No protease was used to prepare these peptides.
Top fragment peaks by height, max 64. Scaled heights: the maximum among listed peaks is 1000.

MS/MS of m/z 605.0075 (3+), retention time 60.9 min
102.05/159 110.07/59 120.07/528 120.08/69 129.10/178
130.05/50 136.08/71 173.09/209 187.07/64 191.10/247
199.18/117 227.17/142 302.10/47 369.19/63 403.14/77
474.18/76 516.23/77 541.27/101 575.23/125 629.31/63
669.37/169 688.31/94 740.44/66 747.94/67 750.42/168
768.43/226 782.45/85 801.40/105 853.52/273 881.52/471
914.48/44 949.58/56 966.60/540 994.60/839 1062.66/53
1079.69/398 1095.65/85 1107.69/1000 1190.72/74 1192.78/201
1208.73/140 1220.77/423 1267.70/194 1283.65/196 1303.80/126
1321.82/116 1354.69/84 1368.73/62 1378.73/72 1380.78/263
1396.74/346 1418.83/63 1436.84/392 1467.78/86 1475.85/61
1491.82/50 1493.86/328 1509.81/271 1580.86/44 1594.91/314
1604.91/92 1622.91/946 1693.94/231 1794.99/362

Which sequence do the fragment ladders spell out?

Precursor m/z 605.0075 at 3+ works out to 1812.001 Da neutral mass.

Reading the b ions from the N-terminus, with a proton (1.007) as the start:
b? 369.19: +368.18 = residues left unassigned
b? 541.27: +172.08 = maybe A + T; order not shown
b? 669.37: +128.10 = K
b? 768.43: +99.06 = V
b? 881.52: +113.09 = L/I
b? 994.60: +113.08 = L/I
b? 1107.69: +113.09 = L/I
b? 1220.77: +113.08 = L/I
b? 1321.82: +101.05 = T
b? 1436.84: +115.02 = D
b? 1493.86: +57.02 = G
b? 1622.91: +129.05 = E
b? 1693.94: +71.03 = A
MH+ less water exceeds the last b ion by 101.06, corresponding to T

Together the steps give (368.18 Da)(172.08 Da)KVLLLLTDGEAT, with each open stretch written as its mass. Leu and Ile weigh the same, so both are written L.

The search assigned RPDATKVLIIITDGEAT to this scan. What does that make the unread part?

368.18 Da is RPD, whose residues add up to 368.181.
172.08 Da is AT, whose residues add up to 172.085.
Calculated mass 1811.999 Da; observed 1812.001 Da.

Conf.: high, 99%
Labelled peaks:
m/z 120.07: y(1)
m/z 191.10: y(2)
m/z 369.19: b(3)
m/z 541.27: b(5)
m/z 669.37: b(6)
m/z 768.43: b(7)
m/z 881.52: b(8)
m/z 994.60: b(9)
m/z 1107.69: b(10)
m/z 1220.77: b(11)
m/z 1321.82: b(12)
m/z 1436.84: b(13)
m/z 1493.86: b(14)
m/z 1622.91: b(15)
m/z 1693.94: b(16)
m/z 102.05: y(1)-H2O
m/z 173.09: y(2)-H2O
m/z 474.18: y(5)-H2O
m/z 575.23: y(6)-H2O
m/z 688.31: y(7)-H2O
m/z 801.40: y(8)-H2O
m/z 914.48: y(9)-H2O
m/z 750.42: b(7)-H2O
m/z 1303.80: b(12)-H2O
m/z 1418.83: b(13)-H2O
m/z 1475.85: b(14)-H2O
m/z 1604.91: b(15)-H2O
m/z 740.44: a(7)
m/z 853.52: a(8)
m/z 966.60: a(9)
m/z 1079.69: a(10)
m/z 1192.78: a(11)
m/z 1594.91: a(15)
m/z 187.07: int(DA)
m/z 199.18: int(LI-CO)
m/z 227.17: int(LI)
m/z 302.10: int(DGE)
m/z 403.14: int(TDGE)